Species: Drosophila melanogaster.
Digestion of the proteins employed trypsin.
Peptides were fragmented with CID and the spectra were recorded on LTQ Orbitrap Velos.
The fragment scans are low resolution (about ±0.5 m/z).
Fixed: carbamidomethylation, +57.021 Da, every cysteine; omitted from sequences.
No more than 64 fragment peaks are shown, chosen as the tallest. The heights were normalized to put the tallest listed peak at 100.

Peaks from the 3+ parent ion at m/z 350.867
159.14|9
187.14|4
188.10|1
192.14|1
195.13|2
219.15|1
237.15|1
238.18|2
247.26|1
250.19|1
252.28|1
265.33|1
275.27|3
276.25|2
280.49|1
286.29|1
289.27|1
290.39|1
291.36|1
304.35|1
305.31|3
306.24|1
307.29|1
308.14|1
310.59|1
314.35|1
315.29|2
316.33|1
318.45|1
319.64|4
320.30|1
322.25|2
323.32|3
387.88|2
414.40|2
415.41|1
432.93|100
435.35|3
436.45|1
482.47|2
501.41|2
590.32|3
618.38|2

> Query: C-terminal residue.
Lysine (K).

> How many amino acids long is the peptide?
9 residues.

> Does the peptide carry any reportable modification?
None to report.

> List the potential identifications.
SVFVDLDKK - confident

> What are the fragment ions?
159.14 = a2; 187.14 = b2; 275.27 = y2; 432.93 = y7(2+)

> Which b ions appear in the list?
b2.

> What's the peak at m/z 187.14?
At m/z 187.14: b2, corresponding to the first 2 residues (SV), charge 1+.

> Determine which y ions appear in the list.
y2 and y7.

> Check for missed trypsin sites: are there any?
1; cleavage was missed after K8.